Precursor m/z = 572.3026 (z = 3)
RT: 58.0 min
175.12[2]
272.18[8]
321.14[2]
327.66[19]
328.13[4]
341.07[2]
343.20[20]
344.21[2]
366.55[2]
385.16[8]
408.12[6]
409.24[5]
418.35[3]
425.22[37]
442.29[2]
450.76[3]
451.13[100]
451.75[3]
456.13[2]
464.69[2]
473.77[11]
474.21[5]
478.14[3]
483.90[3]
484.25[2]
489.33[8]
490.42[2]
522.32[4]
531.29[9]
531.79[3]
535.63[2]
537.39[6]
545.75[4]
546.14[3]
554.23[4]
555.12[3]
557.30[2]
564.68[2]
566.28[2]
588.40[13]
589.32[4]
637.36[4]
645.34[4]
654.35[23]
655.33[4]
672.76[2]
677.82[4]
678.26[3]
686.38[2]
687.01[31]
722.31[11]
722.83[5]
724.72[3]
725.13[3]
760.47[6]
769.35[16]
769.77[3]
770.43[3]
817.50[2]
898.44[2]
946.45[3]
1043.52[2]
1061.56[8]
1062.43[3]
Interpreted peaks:
175.12 → y1
272.18 → y2
343.20 → y3
442.29 → y4
557.30 → y5
654.35 → y6
327.66 → y6²⁺
769.35 → y7
385.16 → y7²⁺
898.44 → y8
478.14 → y9²⁺
418.35 → b1
489.33 → b2
588.40 → b3
645.34 → b4
760.47 → b5
817.50 → b6
946.45 → b7
473.77 → b7²⁺
1061.56 → b8
531.29 → b8²⁺
687.01 → b11²⁺
722.31 → b12²⁺
425.22 → y4-NH3
1043.52 → b8-H2O
522.32 → b8-H2O²⁺
677.82 → b11-H2O²⁺
490.42 → b2 iso1
589.32 → b3 iso1
655.33 → y6 iso1
1062.43 → b8 iso1
Best hit: [TMTpro]-LAVGDGEDPDVAPR
Confidence: 0.99
Lower-ranked matches: n/a
Molecular formula: C67[13C]7H120N18[15N]2O26; Calculated monoisotopic mass: 1713.8858 Da; Precursor mass error: +0.1 ppm; Explained intensity: 58%; Bonds covered: 13 of 13; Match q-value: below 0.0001; Protein: Uncharacterized protein (KY5_3556c, A0A291QAU2); Organism: Streptomyces formicae; Precursor neutral mass: 1713.886 Da; Residues the ladder does not order: none

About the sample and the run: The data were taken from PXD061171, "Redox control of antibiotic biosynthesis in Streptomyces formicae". Species: Streptomyces formicae. Sample conditions: material: whole-cell biomass; medium: SFM agar; time: 5 days growth. For digestion, trypsin was used. Instrument = Orbitrap Eclipse; fragmentation = CID. Expect fragment mass errors of up to 0.5 m/z.